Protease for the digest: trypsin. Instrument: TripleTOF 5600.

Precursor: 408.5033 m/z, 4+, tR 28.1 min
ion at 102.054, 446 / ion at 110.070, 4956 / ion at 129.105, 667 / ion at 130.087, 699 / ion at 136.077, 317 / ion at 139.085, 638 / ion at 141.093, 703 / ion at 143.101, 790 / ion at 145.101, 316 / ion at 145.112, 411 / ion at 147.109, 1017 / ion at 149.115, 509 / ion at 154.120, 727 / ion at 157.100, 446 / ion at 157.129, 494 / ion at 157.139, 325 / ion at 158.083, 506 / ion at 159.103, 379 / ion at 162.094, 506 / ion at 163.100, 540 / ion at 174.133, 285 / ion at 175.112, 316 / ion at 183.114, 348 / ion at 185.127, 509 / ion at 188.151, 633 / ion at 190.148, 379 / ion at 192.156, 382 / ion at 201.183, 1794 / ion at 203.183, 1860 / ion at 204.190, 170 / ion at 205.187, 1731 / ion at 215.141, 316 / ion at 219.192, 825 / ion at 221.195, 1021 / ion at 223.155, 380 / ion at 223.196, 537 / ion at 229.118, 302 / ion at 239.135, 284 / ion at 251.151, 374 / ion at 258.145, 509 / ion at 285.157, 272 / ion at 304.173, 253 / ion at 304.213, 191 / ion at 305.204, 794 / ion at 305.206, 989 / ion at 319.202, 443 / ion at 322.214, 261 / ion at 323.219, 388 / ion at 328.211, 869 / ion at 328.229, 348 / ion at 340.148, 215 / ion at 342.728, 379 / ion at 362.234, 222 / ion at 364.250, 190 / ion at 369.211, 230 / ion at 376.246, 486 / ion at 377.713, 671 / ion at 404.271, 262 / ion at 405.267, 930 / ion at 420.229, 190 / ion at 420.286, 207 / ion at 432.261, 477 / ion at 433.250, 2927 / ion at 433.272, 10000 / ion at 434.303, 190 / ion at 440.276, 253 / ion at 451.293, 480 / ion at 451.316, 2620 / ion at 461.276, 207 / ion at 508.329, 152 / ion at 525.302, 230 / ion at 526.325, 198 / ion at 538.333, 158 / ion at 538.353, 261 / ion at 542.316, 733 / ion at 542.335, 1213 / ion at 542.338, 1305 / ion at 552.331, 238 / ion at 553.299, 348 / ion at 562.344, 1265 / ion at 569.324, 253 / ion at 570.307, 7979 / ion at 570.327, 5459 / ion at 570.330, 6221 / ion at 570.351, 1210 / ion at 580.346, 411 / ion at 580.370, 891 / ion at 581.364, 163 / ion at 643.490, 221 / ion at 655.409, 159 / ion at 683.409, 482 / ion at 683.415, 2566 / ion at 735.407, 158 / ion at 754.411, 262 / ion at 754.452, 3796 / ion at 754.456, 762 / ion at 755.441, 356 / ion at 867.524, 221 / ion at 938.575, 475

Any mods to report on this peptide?
Yes. Modification entry: an iTRAQ 8-plex tag on the N-terminus and an iTRAQ 8-plex tag on K9.

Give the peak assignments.
102.054: imm(E)
110.070: imm(H)
369.211: b4-NH3 2+
433.272: b1
451.316: y1
461.276: b6-NH3 2+
526.325: b7 2+
542.335: a2
553.299: b2-NH3
562.344: y2-H2O
570.330: b2
683.415: b3
754.452: b4
938.575: b6

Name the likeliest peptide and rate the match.
1) (+304.21)-QHIALALEK(+304.21) | 99%

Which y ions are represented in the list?
y1.